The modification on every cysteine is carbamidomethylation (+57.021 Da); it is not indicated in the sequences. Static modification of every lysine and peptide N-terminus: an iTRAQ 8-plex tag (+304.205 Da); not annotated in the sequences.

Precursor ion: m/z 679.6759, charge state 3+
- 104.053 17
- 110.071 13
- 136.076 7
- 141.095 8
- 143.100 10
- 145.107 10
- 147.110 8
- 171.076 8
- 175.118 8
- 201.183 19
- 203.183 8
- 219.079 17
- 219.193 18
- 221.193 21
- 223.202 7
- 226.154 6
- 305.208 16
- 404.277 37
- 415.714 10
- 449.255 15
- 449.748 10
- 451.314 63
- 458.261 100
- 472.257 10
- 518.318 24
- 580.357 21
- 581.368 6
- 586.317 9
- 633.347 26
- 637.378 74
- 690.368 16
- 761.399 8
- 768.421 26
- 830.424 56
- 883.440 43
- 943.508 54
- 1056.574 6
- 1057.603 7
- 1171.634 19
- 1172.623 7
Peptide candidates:
1. VNDGAS(+79.97)LLDMGEK [99%]
Molecular formula: C69[13C]14H142N21[15N]2O31PS
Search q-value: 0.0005
Source protein: Uncharacterized protein (PTTT1_LOCUS11819, A0A8J9S1M2)
Residues: 533-545
Observed mass: 2036.006 Da
Residues whose order the peaks leave open: S6-L8
Peak labels:
- 104.053 17 immonium M
- 110.071 13 ?
- 136.076 7 ?
- 141.095 8 ?
- 143.100 10 ?
- 145.107 10 ?
- 147.110 8 ?
- 171.076 8 ?
- 175.118 8 ?
- 201.183 19 ?
- 203.183 8 ?
- 219.079 17 ?
- 219.193 18 ?
- 221.193 21 ?
- 223.202 7 ?
- 226.154 6 ?
- 305.208 16 intact tag
- 404.277 37 b1
- 415.714 10 ?
- 449.255 15 ?
- 449.748 10 ?
- 451.314 63 y1
- 458.261 100 ?
- 472.257 10 ?
- 518.318 24 b2
- 580.357 21 y2
- 581.368 6 ?
- 586.317 9 ?
- 633.347 26 b3
- 637.378 74 y3
- 690.368 16 b4
- 761.399 8 b5
- 768.421 26 y4
- 830.424 56 b6-H3PO4
- 883.440 43 y5
- 943.508 54 b7-H3PO4
- 1056.574 6 ?
- 1057.603 7 ?
- 1171.634 19 ?
- 1172.623 7 ?

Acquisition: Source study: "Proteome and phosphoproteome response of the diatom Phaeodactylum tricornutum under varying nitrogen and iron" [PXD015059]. The biological material was derived from Phaeodactylum tricornutum. The sample: material: cells. The proteins were cleaved with trypsin. Acquisition instrument: LTQ Orbitrap Velos.